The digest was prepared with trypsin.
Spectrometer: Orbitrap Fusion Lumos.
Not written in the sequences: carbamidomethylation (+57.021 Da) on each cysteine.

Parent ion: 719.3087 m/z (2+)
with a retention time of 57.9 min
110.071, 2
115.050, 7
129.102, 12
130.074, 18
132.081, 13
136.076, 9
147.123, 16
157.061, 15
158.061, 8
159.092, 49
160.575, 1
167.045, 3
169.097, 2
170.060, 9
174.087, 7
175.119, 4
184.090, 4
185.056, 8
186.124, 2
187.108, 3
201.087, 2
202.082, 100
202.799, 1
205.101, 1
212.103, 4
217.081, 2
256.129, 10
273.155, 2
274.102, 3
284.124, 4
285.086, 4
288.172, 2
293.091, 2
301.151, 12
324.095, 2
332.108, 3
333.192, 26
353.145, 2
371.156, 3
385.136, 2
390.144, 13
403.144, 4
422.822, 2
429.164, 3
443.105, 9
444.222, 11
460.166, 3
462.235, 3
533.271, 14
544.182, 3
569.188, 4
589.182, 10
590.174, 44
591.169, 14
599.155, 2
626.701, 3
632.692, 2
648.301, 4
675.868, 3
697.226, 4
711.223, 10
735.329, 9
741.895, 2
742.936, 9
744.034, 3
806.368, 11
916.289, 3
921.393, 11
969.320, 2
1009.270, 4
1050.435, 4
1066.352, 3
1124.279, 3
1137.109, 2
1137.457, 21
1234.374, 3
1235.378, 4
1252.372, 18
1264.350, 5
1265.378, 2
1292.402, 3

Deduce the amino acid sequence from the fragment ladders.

The uncharged mass of the precursor at m/z 719.3087 (2+) is 1436.603 Da.

We read the y series from the C-terminus, starting from water plus a proton (19.018):
y2 333.192: +314.174 = a gap that could be K + W
y3 462.235: +129.043 = E
y4 533.271: +71.036 = A
y5 648.301: +115.030 = D
y6 735.329: +87.028 = S
y7 806.368: +71.039 = A
y8 921.393: +115.025 = D
y9 1050.435: +129.042 = E
y10 1137.457: +87.022 = S
Gap between the last y ion and the whole peptide (MH+): 300.15 = a stretch of undetermined residues

b series, N-terminal end first, starting from the mass of a proton (1.007):
b2 202.082: +201.075 = a gap that could be N + S
b3 301.151: +99.069 = V

Partial sequence: [201.075]VSEDASDAE[314.174].

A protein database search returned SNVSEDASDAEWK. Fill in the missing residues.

201.075 = SN (calculated 201.075)
314.174 = WK (calculated 314.174)
Total: 1436.606 Da calculated, 1436.603 Da from the precursor.

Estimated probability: 99%
Annotated peaks:
  202.082 b2
  159.092 imm. W
  333.192 y2
  1137.457 y10
  533.271 y4
  301.151 b3
  129.102 y1-H2O
  444.222 y3-H2O
  921.393 y8
  806.368 y7
  735.329 y6
  185.056 b2-NH3
  174.087 a2
  284.124 b3-NH3
  1050.435 y9
  403.144 internal SEDA
  648.301 y5
  371.156 b4-NH3
  187.108 internal VS
  462.235 y3
  274.102 internal DAS
  332.108 internal SED
  217.081 internal SE
  273.155 a3
  201.087 internal AE
  169.097 internal VS-H2O